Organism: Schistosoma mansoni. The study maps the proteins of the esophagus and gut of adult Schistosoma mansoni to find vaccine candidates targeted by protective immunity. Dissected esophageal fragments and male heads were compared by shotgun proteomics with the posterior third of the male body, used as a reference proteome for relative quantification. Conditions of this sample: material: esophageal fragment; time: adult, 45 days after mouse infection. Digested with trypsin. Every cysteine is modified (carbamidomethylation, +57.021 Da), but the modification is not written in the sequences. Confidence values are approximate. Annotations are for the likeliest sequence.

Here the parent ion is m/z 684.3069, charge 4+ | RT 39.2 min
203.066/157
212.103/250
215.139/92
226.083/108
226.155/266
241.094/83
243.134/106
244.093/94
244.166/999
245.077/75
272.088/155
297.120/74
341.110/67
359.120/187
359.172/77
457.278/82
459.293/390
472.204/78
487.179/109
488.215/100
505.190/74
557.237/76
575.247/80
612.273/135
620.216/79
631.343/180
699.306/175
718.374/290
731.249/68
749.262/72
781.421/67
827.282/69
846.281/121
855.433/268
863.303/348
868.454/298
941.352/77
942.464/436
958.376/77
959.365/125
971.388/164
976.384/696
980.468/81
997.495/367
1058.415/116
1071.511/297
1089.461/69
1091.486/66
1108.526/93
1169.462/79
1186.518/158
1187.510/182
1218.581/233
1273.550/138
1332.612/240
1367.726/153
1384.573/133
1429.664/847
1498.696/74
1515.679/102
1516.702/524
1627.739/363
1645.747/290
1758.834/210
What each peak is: 244.166 y2 +PK | 459.293 y4 +SK | 631.343 y6 +GD | 718.374 y7 +S | 855.433 y8 +H | 942.464 y9 +S | 1071.511 y10 +E | 1218.581 y11 +F | 1332.612 y12 +N | 1429.664 y13 +P | 1516.702 y14 +S | 1645.747 y15 +E | 1758.834 y16 +L | 203.066 b2 +DS | 505.190 b5 +SSQ | 620.216 b6 +D | 749.262 b7 +E | 863.303 b8 +N | 976.384 b9 +L | 1089.461 b10 +L | 226.155 y2-18 | 1498.696 y14-18 | 1627.739 y15-18 | 272.088 b3-18 | 359.120 b4-18 | 487.179 b5-18 | 731.249 b7-18 | 846.281 b8-17 | 958.376 b9-18 | 959.365 b9-17 | 212.103 int(PN) | 215.139 int(LE-28) | 243.134 int(LE) | 244.093 int(QD) | 245.077 int(DE) | 359.172 int(PNF) | 472.204 int(DENL) | 488.215 int(PNFE) | 575.247 int(PNFES)
ID: DSSSQDENLLESPNFESHSGDSKPK
Confidence: near certain
Runners-up: none found
Formula: C112H172N32O48
Bond coverage: 18 of 24
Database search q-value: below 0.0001
Protein: NADH dehydrogenase [ubiquinone] iron-sulfur protein 3, mitochondrial (A0A3Q0KJ51)
Protein positions: 238-262
Species: Schistosoma mansoni
Neutral mass: 2733.198 Da
Order not fixed by the main ion series: D1-S2, S3-Q5, G20-D21, S22-K23, P24-K25